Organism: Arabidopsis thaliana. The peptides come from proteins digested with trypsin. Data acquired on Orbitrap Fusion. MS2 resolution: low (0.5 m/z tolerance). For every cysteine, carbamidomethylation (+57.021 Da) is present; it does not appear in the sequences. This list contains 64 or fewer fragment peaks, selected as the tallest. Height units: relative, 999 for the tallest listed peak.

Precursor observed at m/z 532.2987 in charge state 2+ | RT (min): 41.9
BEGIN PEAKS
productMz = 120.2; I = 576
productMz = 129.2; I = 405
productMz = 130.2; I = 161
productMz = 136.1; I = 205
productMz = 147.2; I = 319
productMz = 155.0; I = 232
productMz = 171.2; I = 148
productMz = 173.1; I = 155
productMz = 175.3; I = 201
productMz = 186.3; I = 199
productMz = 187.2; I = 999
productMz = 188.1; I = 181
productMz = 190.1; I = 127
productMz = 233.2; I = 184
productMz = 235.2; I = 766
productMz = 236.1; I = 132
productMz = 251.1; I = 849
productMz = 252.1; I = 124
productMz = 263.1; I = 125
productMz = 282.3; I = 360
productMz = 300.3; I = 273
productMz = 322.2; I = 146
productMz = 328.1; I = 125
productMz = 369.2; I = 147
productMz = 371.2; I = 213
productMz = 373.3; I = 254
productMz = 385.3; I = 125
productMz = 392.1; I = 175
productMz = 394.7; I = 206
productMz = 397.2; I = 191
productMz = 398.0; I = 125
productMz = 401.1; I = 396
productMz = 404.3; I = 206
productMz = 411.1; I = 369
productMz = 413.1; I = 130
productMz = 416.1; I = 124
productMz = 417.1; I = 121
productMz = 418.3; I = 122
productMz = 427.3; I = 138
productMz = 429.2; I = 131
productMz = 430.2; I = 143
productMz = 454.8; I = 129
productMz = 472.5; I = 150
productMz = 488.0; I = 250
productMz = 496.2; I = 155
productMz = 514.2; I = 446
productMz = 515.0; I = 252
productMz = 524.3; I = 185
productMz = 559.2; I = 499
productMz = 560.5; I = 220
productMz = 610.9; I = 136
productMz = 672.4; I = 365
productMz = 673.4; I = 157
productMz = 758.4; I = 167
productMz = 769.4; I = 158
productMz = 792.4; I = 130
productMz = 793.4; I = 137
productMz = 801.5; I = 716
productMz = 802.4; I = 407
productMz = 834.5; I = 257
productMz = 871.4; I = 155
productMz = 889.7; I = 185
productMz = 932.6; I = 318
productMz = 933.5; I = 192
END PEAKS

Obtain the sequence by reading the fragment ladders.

From precursor m/z 532.2987 and charge 2+, the neutral mass comes to 1062.583 Da.

y ions: C-terminus first, starting mass water plus a proton (19.018):
y1 147.2: +128.2 = K/Q
y3 373.3: +226.1 = a gap consistent with E + P, or L/I + L/I
y4 472.5: +99.2 = V
y5 559.2: +86.7 = S
y6 672.4: +113.2 = L/I
y7 801.5: +129.1 = E
y8 932.6: +131.1 = M
Spacing between the final y ion and MH+: 131.0 = M

The b series is read from the N-terminus and starts from a proton (1.007):
b2 263.1: +262.1 = a gap consistent with D + F, or D + M(+15.99), or M + M, or V + Y
b3 392.1: +129.0 = E

Partial sequence: MMELSV[gap 226.1](K/Q). I and L are not distinguished.

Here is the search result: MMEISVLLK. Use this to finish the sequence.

LL accounts for the 226.1 gap (calc. 226.168).
Total: 1062.582 Da calculated, 1062.583 Da from the precursor.

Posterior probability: 99%
Peak identities: 147.2 (y1); 373.3 (y3); 472.5 (y4); 559.2 (y5); 672.4 (y6); 801.5 (y7); 932.6 (y8); 263.1 (b2); 392.1 (b3); 129.2 (y1-18); 235.2 (a2); 673.4 (y6 M+1); 802.4 (y7 M+1); 933.5 (y8 M+1)